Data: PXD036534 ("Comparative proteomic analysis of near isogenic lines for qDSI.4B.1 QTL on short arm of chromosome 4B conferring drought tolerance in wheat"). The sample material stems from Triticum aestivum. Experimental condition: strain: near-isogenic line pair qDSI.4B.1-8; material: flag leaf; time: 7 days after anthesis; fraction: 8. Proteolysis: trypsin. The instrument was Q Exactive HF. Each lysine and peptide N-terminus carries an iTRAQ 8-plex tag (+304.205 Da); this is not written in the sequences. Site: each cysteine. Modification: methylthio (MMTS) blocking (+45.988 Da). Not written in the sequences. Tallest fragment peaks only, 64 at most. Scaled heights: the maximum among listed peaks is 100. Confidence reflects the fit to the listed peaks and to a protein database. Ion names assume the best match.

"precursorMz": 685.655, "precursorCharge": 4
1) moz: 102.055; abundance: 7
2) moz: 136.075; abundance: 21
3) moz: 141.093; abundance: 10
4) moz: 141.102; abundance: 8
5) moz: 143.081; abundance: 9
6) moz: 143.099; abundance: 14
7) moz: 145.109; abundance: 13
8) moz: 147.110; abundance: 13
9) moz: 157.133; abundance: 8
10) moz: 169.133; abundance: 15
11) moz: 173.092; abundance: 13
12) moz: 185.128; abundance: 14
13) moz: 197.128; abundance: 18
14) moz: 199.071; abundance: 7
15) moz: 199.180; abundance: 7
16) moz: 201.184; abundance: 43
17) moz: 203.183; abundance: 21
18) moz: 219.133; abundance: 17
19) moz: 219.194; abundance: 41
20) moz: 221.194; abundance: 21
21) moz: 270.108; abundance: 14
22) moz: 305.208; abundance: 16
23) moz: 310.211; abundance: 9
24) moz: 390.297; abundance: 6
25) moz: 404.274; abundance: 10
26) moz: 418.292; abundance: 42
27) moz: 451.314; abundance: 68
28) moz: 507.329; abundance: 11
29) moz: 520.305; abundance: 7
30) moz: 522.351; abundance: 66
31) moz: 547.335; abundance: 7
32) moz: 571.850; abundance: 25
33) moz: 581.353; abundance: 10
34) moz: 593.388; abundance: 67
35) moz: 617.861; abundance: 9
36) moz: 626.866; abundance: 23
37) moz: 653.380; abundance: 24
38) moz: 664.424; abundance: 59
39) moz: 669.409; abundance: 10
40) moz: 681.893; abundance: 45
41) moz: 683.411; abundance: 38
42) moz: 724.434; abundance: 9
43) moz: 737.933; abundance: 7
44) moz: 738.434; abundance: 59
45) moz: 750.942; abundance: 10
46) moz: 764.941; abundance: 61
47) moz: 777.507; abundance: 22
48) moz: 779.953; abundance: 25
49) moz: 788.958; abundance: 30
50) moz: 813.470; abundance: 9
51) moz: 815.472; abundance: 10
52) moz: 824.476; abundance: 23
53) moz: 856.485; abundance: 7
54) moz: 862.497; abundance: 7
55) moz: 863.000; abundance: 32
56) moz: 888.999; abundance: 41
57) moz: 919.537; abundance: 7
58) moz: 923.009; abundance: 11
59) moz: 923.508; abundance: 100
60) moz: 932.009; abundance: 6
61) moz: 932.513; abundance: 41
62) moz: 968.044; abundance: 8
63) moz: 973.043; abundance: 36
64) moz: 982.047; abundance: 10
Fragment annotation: y_1 = 451.31, y_2 = 522.35, y_3 = 593.39, y_4 = 664.42, y_5 = 777.51, b_1 = 418.29, b_2 = 581.35, b_3(2+) = 507.33, b_4(2+) = 571.85, b_5(2+) = 653.38, b_6(2+) = 681.89, b_7(2+) = 738.43, b_8(2+) = 788.96, b_9(2+) = 824.48, b_10(2+) = 889.00, b_11(2+) = 932.51, b_12(2+) = 982.05, b_8-H2O(2+) = 779.95, b_9-H2O(2+) = 815.47, b_11-H2O(2+) = 923.51, b_12-H2O(2+) = 973.04, a_1 = 390.30, internal AA = 143.08, internal IA-CO = 157.13, internal TA = 173.09, internal IA = 185.13, imm(E) = 102.06, imm(Y) = 136.08, tag ion = 305.21
Top candidate: IYKEYGITAESVIAAAK (99%)
Modifications: only the fixed ones
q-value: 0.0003
Stretches of unproven order: none